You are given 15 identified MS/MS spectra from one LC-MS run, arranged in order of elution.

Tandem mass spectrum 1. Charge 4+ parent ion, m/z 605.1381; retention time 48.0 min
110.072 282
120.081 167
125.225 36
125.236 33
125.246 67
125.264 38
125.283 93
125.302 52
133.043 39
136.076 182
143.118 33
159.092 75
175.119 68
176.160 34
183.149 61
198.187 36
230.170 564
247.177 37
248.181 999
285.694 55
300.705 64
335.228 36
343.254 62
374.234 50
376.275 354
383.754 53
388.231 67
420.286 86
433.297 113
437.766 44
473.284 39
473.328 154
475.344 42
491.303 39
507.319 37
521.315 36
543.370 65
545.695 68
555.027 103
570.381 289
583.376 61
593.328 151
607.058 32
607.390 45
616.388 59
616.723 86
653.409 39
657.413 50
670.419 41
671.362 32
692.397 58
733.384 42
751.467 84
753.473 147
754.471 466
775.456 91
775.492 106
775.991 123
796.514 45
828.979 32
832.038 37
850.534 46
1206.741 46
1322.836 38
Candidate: [TMT6plex]-ITRPAVPIEVK[TMT6plex]PSPPK[TMT6plex] isolated at M+1
P(correct): 99%
Chemical formula: C104[13C]12H197N24[15N]3O27
Intensity explained: 44%
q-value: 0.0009
Fragment ions: 376.275 (y1) | 473.328 (y2) | 570.381 (y3) | 285.694 (y3^2+) | 657.413 (y4) | 754.471 (y5) | 670.419 (y8^2+) | 775.492 (y10^2+) | 343.254 (b1) | 300.705 (b3^2+) | 1206.741 (b9) | 653.409 (b10^2+) | 832.038 (b11^2+) | 555.027 (b11^3+) | 616.388 (b13^3+) | 583.376 (b3-17) | 751.467 (b5-17) | 850.534 (b6-17) | 796.514 (int(PIEVK[TMT6plex])) | 230.170 (cleaved tag) | 616.723 (b13^3+ iso1) | 775.991 (y10^2+ iso1)

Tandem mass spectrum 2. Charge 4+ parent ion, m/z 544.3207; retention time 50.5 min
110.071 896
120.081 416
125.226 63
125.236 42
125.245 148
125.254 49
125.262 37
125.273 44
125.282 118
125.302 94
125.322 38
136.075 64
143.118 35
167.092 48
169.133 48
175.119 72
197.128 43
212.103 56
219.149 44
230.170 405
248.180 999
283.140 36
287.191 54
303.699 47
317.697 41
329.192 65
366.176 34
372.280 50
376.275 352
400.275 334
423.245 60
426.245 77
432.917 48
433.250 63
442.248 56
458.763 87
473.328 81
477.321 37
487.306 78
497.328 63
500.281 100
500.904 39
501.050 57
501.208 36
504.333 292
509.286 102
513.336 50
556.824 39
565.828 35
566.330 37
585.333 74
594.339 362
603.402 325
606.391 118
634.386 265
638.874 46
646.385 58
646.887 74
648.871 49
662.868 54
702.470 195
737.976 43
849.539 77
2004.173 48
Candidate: [TMT6plex]-GLPHPNATIGHFVVQK[TMT6plex] isolated at M+1
P(correct): 99%
Chemical formula: C95[13C]8H163N25[15N]2O24
Intensity explained: 63%
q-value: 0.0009
Fragment ions: 376.275 (y1) | 504.333 (y2) | 603.402 (y3) | 702.470 (y4) | 849.539 (y5) | 287.191 (b1) | 400.275 (b2) | 497.328 (b3) | 634.386 (b4) | 317.697 (b4^2+) | 423.245 (b6^2+) | 458.763 (b7^2+) | 509.286 (b8^2+) | 565.828 (b9^2+) | 594.339 (b10^2+) | 662.868 (b11^2+) | 442.248 (b11^3+) | 487.306 (y2-17) | 500.281 (b8-18^2+) | 556.824 (b9-18^2+) | 585.333 (b10-18^2+) | 372.280 (a2) | 606.391 (a4) | 212.103 (int(PN)) | 283.140 (int(PNA)) | 110.071 (immonium H) | 120.081 (immonium F) | 230.170 (cleaved tag) | 566.330 (b9^2+ iso1)

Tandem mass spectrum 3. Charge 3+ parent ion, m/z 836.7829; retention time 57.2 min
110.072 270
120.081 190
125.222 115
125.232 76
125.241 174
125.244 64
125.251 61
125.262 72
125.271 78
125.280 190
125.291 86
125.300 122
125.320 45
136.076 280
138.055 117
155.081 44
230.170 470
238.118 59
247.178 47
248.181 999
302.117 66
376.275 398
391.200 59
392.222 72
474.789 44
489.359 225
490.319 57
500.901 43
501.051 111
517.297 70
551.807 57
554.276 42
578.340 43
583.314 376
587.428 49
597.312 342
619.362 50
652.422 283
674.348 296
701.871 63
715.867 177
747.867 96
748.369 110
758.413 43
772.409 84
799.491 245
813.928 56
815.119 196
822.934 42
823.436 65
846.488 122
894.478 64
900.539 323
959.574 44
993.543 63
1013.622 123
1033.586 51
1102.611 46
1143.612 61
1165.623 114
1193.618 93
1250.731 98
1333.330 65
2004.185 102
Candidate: [TMT6plex]-K[TMT6plex]QC[Carbamidomethyl]TGC[Carbamidomethyl]PGM[Oxidation]ITFYIK[TMT6plex] isolated at M+1
P(correct): 98%
Chemical formula: C103[13C]12H186N23[15N]3O29S3
Intensity explained: 47%
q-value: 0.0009
Fragment ions: 376.275 (y1) | 489.359 (y2) | 652.422 (y3) | 799.491 (y4) | 900.539 (y5) | 1013.622 (y6) | 587.428 (b1) | 1033.586 (b5) | 517.297 (b5^2+) | 1193.618 (b6) | 597.312 (b6^2+) | 674.348 (b8^2+) | 747.867 (b9^2+) | 1250.731 (y9-64) | 1165.623 (a6) | 815.119 (precursor-64^3+) | 302.117 (int(PGM[Oxidation])) | 120.081 (immonium F) | 136.076 (immonium Y) | 230.170 (cleaved tag) | 748.369 (b9^2+ iso1)

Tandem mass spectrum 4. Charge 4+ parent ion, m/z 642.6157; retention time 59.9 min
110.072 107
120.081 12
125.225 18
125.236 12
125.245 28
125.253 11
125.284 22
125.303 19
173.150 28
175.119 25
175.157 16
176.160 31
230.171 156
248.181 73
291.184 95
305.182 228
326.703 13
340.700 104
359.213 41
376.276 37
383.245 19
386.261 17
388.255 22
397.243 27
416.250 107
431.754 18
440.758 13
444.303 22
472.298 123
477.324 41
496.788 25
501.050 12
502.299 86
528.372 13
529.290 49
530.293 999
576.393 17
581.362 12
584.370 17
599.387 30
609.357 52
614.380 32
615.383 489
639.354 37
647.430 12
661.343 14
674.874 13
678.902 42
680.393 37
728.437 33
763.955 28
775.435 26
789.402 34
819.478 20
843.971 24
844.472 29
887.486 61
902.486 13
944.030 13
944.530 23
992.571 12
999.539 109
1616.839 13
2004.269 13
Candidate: [TMT6plex]-EIHALSC[Carbamidomethyl]AVK[TMT6plex]PLGAWTAQR isolated at M+1
P(correct): 99%
Chemical formula: C109[13C]8H190N30[15N]2O30S
Intensity explained: 36%
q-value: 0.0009
Fragment ions: 175.119 (y1) | 661.343 (y5) | 789.402 (y7) | 902.486 (y8) | 999.539 (y9) | 678.902 (y10^2+) | 728.437 (y11^2+) | 763.955 (y12^2+) | 843.971 (y13^2+) | 887.486 (y14^2+) | 944.030 (y15^2+) | 359.213 (b1) | 472.298 (b2) | 609.357 (b3) | 305.182 (b3^2+) | 680.393 (b4) | 340.700 (b4^2+) | 397.243 (b5^2+) | 440.758 (b6^2+) | 431.754 (b6-18^2+) | 444.303 (a2) | 581.362 (a3) | 528.372 (int(AVK[TMT6plex])) | 110.072 (immonium H) | 230.171 (cleaved tag) | 844.472 (y13^2+ iso1) | 944.530 (y15^2+ iso1)

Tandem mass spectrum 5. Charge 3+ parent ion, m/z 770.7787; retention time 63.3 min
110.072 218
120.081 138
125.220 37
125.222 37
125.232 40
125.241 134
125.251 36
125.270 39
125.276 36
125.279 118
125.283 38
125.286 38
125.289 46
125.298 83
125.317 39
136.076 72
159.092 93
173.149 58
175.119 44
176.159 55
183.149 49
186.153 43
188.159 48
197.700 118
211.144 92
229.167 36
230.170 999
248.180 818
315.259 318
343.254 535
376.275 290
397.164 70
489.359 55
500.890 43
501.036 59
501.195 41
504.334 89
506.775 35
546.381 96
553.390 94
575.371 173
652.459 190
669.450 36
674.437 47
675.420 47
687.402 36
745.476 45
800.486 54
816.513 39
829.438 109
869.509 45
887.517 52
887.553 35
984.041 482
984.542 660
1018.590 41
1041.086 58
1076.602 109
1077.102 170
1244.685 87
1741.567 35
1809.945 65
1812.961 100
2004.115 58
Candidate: [TMT6plex]-LPLVPC[Carbamidomethyl]RPEMAAAVAQK[TMT6plex] isolated at M+1
P(correct): 99%
Chemical formula: C97[13C]8H179N25[15N]2O26S2
Intensity explained: 52%
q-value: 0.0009
Fragment ions: 376.275 (y1) | 504.334 (y2) | 575.371 (y3) | 674.437 (y4) | 745.476 (y5) | 816.513 (y6) | 887.553 (y7) | 1018.590 (y8) | 1244.685 (y10) | 829.438 (y13^2+) | 984.041 (y16^2+) | 343.254 (b1) | 553.390 (b3) | 652.459 (b4) | 315.259 (a1) | 230.170 (cleaved tag) | 984.542 (y16^2+ iso1)

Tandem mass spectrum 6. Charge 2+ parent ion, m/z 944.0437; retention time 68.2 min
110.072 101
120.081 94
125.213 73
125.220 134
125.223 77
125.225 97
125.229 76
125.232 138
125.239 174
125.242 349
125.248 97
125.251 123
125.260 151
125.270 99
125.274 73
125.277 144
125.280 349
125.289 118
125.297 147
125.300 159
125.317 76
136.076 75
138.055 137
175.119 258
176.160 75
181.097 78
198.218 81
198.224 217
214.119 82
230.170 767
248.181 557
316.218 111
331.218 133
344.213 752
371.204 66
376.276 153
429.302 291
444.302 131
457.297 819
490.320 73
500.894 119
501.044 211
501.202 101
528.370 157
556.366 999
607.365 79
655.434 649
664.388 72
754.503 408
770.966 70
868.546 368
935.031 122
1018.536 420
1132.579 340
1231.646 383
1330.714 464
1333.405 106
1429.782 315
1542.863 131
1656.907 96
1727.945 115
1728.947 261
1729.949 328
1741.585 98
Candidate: [TMT6plex]-NLVVVNPTMSTLNVR isolated at M+1
P(correct): 99%
Chemical formula: C79[13C]4H145N22[15N]O24S
Intensity explained: 56%
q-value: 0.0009
Fragment ions: 175.119 (y1) | 1018.536 (y9) | 1132.579 (y10) | 1231.646 (y11) | 1330.714 (y12) | 1429.782 (y13) | 1542.863 (y14) | 344.213 (b1) | 457.297 (b2) | 556.366 (b3) | 655.434 (b4) | 754.503 (b5) | 868.546 (b6) | 371.204 (y3-17) | 316.218 (a1) | 429.302 (a2) | 528.370 (a3) | 935.031 (precursor-17^2+) | 214.119 (int(VN)) | 230.170 (cleaved tag)

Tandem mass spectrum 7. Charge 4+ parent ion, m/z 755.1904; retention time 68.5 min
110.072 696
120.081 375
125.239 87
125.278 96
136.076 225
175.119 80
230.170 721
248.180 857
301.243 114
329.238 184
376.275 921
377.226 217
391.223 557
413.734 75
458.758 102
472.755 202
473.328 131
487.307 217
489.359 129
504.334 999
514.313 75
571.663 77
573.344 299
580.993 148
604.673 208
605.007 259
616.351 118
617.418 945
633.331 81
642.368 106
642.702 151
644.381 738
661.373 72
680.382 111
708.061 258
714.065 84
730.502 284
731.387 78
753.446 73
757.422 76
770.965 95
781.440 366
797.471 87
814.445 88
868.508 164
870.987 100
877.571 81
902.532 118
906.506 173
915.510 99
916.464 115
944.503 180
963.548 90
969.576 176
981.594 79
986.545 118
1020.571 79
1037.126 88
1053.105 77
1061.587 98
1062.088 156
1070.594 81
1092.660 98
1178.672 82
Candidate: [TMT6plex]-TLEAHYPDK[TMT6plex]NLALGGTFIIQK[TMT6plex] isolated at M+1
P(correct): 99%
Chemical formula: C131[13C]12H229N30[15N]3O37
Intensity explained: 73%
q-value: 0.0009
Fragment ions: 376.275 (y1) | 504.334 (y2) | 617.418 (y3) | 730.502 (y4) | 877.571 (y5) | 1092.660 (y8) | 1037.126 (y15^2+) | 573.344 (b3) | 644.381 (b4) | 781.440 (b5) | 391.223 (b5^2+) | 944.503 (b6) | 472.755 (b6^2+) | 757.422 (b9^2+) | 814.445 (b10^2+) | 870.987 (b11^2+) | 580.993 (b11^3+) | 906.506 (b12^2+) | 604.673 (b12^3+) | 642.368 (b13^3+) | 661.373 (b14^3+) | 680.382 (b15^3+) | 1070.594 (b16^2+) | 714.065 (b16^3+) | 487.307 (y2-17) | 1178.672 (y17-17^2+) | 1061.587 (b16-18^2+) | 1062.088 (b16-17^2+) | 753.446 (a5) | 797.471 (int(PDK[TMT6plex]NL)) | 868.508 (int(PDK[TMT6plex]NLA)) | 110.072 (immonium H) | 120.081 (immonium F) | 136.076 (immonium Y) | 230.170 (cleaved tag) | 605.007 (b12^3+ iso1) | 642.702 (b13^3+ iso1)

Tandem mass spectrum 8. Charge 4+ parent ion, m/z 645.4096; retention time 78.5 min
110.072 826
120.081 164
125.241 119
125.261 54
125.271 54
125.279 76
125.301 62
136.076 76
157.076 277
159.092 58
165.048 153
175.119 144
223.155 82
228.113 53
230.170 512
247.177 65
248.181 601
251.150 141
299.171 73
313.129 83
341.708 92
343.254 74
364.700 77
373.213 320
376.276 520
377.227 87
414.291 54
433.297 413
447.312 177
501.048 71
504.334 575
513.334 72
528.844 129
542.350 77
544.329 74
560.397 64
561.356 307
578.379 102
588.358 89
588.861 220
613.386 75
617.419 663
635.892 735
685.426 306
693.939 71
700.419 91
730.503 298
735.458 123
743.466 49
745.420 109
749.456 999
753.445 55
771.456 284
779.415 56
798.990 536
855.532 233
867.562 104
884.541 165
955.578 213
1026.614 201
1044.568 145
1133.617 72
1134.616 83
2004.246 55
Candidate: [TMT6plex]-IIK[TMT6plex]NEVDVQVLHLLGAK[TMT6plex] isolated at M+2
P(correct): 99%
Chemical formula: C110[13C]12H209N26[15N]3O30
Intensity explained: 55%
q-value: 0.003
Fragment ions: 376.276 (y1) | 447.312 (y2) | 504.334 (y3) | 617.419 (y4) | 730.503 (y5) | 867.562 (y6) | 343.254 (b1) | 528.844 (b5^2+) | 578.379 (b6^2+) | 635.892 (b7^2+) | 685.426 (b8^2+) | 749.456 (b9^2+) | 798.990 (b10^2+) | 855.532 (b11^2+) | 223.155 (int(LH-28)) | 251.150 (int(LH)) | 700.419 (int(K[TMT6plex]NEV)) | 110.072 (immonium H) | 230.170 (cleaved tag)

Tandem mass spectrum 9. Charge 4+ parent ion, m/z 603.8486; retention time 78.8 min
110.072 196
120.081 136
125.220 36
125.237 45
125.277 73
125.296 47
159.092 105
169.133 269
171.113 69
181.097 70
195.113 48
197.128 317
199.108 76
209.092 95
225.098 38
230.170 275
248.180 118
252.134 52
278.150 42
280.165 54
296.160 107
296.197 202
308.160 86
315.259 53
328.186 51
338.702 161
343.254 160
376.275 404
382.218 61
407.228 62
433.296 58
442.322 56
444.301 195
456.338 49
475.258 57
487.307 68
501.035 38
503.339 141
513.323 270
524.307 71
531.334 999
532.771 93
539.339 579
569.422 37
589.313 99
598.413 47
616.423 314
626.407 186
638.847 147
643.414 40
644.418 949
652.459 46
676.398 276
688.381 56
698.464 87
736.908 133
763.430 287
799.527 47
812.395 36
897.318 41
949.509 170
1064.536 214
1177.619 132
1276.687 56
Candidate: [TMT6plex]-LTSLPPTPVVIDWSHYK[TMT6plex] isolated at M+1
P(correct): 99%
Chemical formula: C109[13C]8H181N23[15N]2O29
Intensity explained: 85%
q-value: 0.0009
Fragment ions: 376.275 (y1) | 539.339 (y2) | 676.398 (y3) | 338.702 (y3^2+) | 763.430 (y4) | 382.218 (y4^2+) | 949.509 (y5) | 475.258 (y5^2+) | 1064.536 (y6) | 532.771 (y6^2+) | 1177.619 (y7) | 589.313 (y7^2+) | 1276.687 (y8) | 638.847 (y8^2+) | 688.381 (y9^2+) | 736.908 (y10^2+) | 343.254 (b1) | 444.301 (b2) | 531.334 (b3) | 644.418 (b4) | 513.323 (b3-18) | 626.407 (b4-18) | 315.259 (a1) | 503.339 (a3) | 616.423 (a4) | 169.133 (int(PV-28)) | 171.113 (int(PT-28)) | 181.097 (int(PT-18)) | 195.113 (int(PP)) | 197.128 (int(PV)) | 199.108 (int(PT)) | 225.098 (int(SH)) | 278.150 (int(PPT-18)) | 296.160 (int(PPT)) | 296.197 (int(PVV)) | 328.186 (int(VID)) | 524.307 (int(PVVID)) | 110.072 (immonium H) | 159.092 (immonium W) | 230.170 (cleaved tag)

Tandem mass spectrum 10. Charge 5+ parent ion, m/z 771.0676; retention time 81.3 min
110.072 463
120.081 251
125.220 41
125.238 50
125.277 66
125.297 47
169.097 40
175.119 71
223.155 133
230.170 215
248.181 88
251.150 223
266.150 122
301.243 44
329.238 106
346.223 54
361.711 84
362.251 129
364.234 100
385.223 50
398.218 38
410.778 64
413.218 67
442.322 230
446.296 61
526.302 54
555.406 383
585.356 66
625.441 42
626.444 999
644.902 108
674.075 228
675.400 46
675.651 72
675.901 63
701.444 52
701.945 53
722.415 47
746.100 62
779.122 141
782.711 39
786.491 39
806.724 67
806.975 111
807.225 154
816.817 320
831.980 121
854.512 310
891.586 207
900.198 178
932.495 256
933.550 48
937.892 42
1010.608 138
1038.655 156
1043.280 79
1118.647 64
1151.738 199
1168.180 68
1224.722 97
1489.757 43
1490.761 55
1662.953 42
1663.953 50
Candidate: [TMT6plex]-VLIAPPAFLHLIVTDK[TMT6plex]PLYK[TMT6plex]PGQTVQFR isolated at M+2
P(correct): 99%
Chemical formula: C176[13C]12H301N40[15N]3O42
Intensity explained: 80%
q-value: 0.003
Fragment ions: 175.119 (y1) | 932.495 (y8) | 1662.953 (y12) | 831.980 (y12^2+) | 1010.608 (y13^2+) | 674.075 (y13^3+) | 1118.647 (y15^2+) | 746.100 (y15^3+) | 1168.180 (y16^2+) | 779.122 (y16^3+) | 1224.722 (y17^2+) | 816.817 (y17^3+) | 854.512 (y18^3+) | 900.198 (y19^3+) | 937.892 (y20^3+) | 329.238 (b1) | 442.322 (b2) | 555.406 (b3) | 626.444 (b4) | 891.586 (b7) | 1038.655 (b8) | 1151.738 (b9) | 644.902 (b10^2+) | 701.444 (b11^2+) | 301.243 (a1) | 169.097 (int(AP)) | 223.155 (int(LH-28)) | 251.150 (int(LH)) | 266.150 (int(APP)) | 364.234 (int(LHL)) | 398.218 (int(FLH)) | 413.218 (int(PPAF)) | 526.302 (int(PPAFL)) | 675.400 (int(YK[TMT6plex]PG)) | 110.072 (immonium H) | 120.081 (immonium F) | 230.170 (cleaved tag) | 701.945 (b11^2+ iso1) | 1663.953 (y12 iso1)

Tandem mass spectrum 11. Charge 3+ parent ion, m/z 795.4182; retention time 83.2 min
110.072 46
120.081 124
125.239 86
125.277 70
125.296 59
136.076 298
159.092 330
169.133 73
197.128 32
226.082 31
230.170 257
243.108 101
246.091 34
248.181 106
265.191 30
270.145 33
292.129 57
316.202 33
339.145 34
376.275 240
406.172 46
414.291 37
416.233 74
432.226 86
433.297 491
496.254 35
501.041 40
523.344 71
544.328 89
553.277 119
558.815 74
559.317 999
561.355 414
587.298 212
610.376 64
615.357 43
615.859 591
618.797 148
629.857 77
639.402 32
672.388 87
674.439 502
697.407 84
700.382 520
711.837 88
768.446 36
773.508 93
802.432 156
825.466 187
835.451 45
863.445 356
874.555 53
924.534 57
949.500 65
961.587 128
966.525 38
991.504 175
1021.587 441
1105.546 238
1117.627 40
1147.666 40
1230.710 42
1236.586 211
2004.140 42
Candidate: [TMT6plex]-ADGNLYQNMWSTVLQGK[TMT6plex] isolated at M+1
P(correct): 99%
Chemical formula: C100[13C]8H169N25[15N]2O31S
Intensity explained: 53%
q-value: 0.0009
Fragment ions: 376.275 (y1) | 433.297 (y2) | 561.355 (y3) | 674.439 (y4) | 773.508 (y5) | 874.555 (y6) | 961.587 (y7) | 1147.666 (y8) | 416.233 (b2) | 587.298 (b4) | 700.382 (b5) | 863.445 (b6) | 991.504 (b7) | 1105.546 (b8) | 1236.586 (b9) | 544.328 (y3-17) | 672.388 (a5) | 835.451 (a6) | 243.108 (int(QN)) | 246.091 (int(NM)) | 292.129 (int(YQ)) | 406.172 (int(YQN)) | 136.076 (immonium Y) | 159.092 (immonium W) | 230.170 (cleaved tag)

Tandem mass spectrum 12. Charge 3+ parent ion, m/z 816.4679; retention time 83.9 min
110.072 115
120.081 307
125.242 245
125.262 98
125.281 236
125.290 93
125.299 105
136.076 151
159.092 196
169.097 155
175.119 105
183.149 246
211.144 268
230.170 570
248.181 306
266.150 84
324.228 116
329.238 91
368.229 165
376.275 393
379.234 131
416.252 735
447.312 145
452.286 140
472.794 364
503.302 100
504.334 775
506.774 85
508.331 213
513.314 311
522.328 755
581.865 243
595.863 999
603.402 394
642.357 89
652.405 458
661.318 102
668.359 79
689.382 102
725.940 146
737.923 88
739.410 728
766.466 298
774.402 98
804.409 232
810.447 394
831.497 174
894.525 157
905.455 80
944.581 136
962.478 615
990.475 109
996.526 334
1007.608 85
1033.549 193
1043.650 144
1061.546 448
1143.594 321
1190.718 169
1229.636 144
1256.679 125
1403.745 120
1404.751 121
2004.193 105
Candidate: [TMT6plex]-VSSWDTGVPAPLLQYVGAK[TMT6plex] isolated at M+1
P(correct): 99%
Chemical formula: C108[13C]8H182N24[15N]2O31
Intensity explained: 38%
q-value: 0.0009
Fragment ions: 376.275 (y1) | 447.312 (y2) | 504.334 (y3) | 603.402 (y4) | 766.466 (y5) | 894.525 (y6) | 1007.608 (y7) | 329.238 (b1) | 503.302 (b3) | 689.382 (b4) | 804.409 (b5) | 905.455 (b6) | 962.478 (b7) | 1061.546 (b8) | 1229.636 (b10) | 1033.549 (a8) | 810.447 (precursor-17^3+) | 266.150 (int(PAP)) | 324.228 (int(PLL)) | 379.234 (int(PAPL)) | 452.286 (int(PLLQ)) | 136.076 (immonium Y) | 159.092 (immonium W) | 230.170 (cleaved tag)
Likely co-fragmented peptide: [TMT6plex]-K[TMT6plex]EDLVFIFWAPEGAPLR, 3+, precursor 816.13. Ions: 175.119 (y1) | 513.314 (y5) | 642.357 (y6) | 739.410 (y7) | 831.497 (b3) | 944.581 (b4) | 996.526 (y9) | 1043.650 (b5) | 1143.594 (y10) | 1190.718 (b6) | 1256.679 (y11) | 1403.745 (y12)

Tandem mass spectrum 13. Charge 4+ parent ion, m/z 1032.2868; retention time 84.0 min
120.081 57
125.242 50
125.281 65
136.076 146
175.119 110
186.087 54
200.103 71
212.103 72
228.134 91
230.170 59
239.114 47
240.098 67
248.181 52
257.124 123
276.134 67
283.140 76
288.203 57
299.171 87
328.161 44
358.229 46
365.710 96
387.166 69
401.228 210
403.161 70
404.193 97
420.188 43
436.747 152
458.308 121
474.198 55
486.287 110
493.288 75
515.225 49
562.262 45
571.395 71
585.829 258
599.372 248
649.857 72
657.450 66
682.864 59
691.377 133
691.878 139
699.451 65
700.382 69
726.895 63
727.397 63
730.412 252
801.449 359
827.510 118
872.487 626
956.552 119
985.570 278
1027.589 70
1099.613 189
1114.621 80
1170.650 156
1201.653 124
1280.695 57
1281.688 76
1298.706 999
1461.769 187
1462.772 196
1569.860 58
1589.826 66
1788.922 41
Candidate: [TMT6plex]-QQIMAALNAQTAVQFQQYAAQQYPSSAEQQLGLIR isolated at M+3
P(correct): 85%
Chemical formula: C178[13C]4H289N50[15N]O56S
Intensity explained: 74%
Fragment ions: 175.119 (y1) | 288.203 (y2) | 458.308 (y4) | 571.395 (y5) | 699.451 (y6) | 827.510 (y7) | 956.552 (y8) | 1027.589 (y9) | 1114.621 (y10) | 1201.653 (y11) | 649.857 (y12^2+) | 1461.769 (y13) | 1589.826 (y14) | 1788.922 (y16) | 358.229 (b1) | 486.287 (b2) | 599.372 (b3) | 730.412 (b4) | 801.449 (b5) | 872.487 (b6) | 985.570 (b7) | 1099.613 (b8) | 1170.650 (b9) | 1298.706 (b10) | 1569.860 (b13) | 1280.695 (b10-18) | 1281.688 (b10-17) | 186.087 (int(NA)) | 200.103 (int(AQ)) | 228.134 (int(LN)) | 257.124 (int(QQ)) | 276.134 (int(QF)) | 299.171 (int(ALN)) | 328.161 (int(AQQ)) | 404.193 (int(QFQ)) | 420.188 (int(QQY)) | 120.081 (immonium F) | 136.076 (immonium Y) | 230.170 (cleaved tag) | 1462.772 (y13 iso1)

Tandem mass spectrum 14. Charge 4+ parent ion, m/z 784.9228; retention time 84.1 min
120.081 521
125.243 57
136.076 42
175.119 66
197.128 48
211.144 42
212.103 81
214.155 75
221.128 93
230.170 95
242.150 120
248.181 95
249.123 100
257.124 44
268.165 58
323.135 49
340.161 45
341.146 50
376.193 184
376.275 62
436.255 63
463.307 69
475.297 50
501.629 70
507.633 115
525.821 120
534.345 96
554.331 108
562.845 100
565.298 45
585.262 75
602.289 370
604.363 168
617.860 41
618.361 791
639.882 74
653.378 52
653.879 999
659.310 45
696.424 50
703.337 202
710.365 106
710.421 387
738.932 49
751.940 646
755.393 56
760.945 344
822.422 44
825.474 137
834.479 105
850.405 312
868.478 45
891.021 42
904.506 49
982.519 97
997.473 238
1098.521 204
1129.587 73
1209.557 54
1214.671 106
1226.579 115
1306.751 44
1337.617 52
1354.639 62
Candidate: [TMT6plex]-K[TMT6plex]GGTFTGQAITFLQQTFFTPEGGSR isolated at M+2
P(correct): 99%
Chemical formula: C137[13C]8H222N34[15N]2O41
Intensity explained: 76%
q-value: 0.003
Fragment ions: 175.119 (y1) | 376.193 (y4) | 602.289 (y6) | 703.337 (y7) | 850.405 (y8) | 997.473 (y9) | 1098.521 (y10) | 1226.579 (y11) | 1354.639 (y12) | 475.297 (b5^2+) | 525.821 (b6^2+) | 554.331 (b7^2+) | 618.361 (b8^2+) | 1306.751 (b9) | 653.879 (b9^2+) | 710.421 (b10^2+) | 760.945 (b11^2+) | 834.479 (b12^2+) | 891.021 (b13^2+) | 585.262 (y6-17) | 1209.557 (y11-17) | 1337.617 (y12-17) | 751.940 (b11-18^2+) | 825.474 (b12-18^2+) | 214.155 (int(LQ-28)) | 221.128 (int(TF-28)) | 242.150 (int(LQ)) | 249.123 (int(TF)) | 257.124 (int(QQ)) | 341.146 (int(PEGG)) | 120.081 (immonium F) | 230.170 (cleaved tag)

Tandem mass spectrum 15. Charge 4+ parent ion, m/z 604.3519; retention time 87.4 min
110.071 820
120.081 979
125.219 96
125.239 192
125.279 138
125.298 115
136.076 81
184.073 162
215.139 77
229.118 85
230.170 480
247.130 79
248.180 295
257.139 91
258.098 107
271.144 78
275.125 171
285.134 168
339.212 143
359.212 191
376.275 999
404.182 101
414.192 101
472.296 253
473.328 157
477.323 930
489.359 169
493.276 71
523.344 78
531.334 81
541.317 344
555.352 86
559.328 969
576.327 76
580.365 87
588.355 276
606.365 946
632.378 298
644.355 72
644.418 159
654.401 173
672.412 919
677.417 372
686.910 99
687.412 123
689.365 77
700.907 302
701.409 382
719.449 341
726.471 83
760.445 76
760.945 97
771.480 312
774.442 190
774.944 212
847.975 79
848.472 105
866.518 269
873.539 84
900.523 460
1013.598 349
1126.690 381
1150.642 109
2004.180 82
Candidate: [TMT6plex]-ELSLVELLHHFFIETK[TMT6plex] isolated at M+1
P(correct): 99%
Chemical formula: C109[13C]8H183N23[15N]2O29
Intensity explained: 79%
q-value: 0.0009
Fragment ions: 376.275 (y1) | 477.323 (y2) | 606.365 (y3) | 719.449 (y4) | 866.518 (y5) | 1150.642 (y7) | 644.355 (y8^2+) | 359.212 (b1) | 472.296 (b2) | 559.328 (b3) | 672.412 (b4) | 771.480 (b5) | 900.523 (b6) | 1013.598 (b7) | 1126.690 (b8) | 632.378 (b9^2+) | 700.907 (b10^2+) | 774.442 (b11^2+) | 847.975 (b12^2+) | 588.355 (y3-18) | 541.317 (b3-18) | 654.401 (b4-18) | 531.334 (a3) | 644.418 (a4) | 229.118 (int(VE)) | 247.130 (int(HH-28)) | 257.139 (int(HF-28)) | 275.125 (int(HH)) | 285.134 (int(HF)) | 493.276 (int(ELLH)) | 110.071 (immonium H) | 120.081 (immonium F) | 230.170 (cleaved tag) | 701.409 (b10^2+ iso1) | 774.944 (b11^2+ iso1) | 848.472 (b12^2+ iso1)

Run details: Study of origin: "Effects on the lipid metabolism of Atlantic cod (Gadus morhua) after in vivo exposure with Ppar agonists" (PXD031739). The material is from Gadus morhua. Juvenile male Atlantic cod were injected with the Ppar agonists WY-14,643 or GW501516 at low and high dose, or with solvent control. Liver proteomics with TMT 10-plex labelling was used to study effects on lipid metabolism. Liver lysed in urea, trypsin digested, TMT 10-plex labelled, high-pH reversed-phase fractionated into 8 fractions, 2-hour nano-LC gradient, Q Exactive HF. Experimental condition: material: liver. Proteins were cut into peptides with trypsin. The technique used to fragment the peptides was HCD.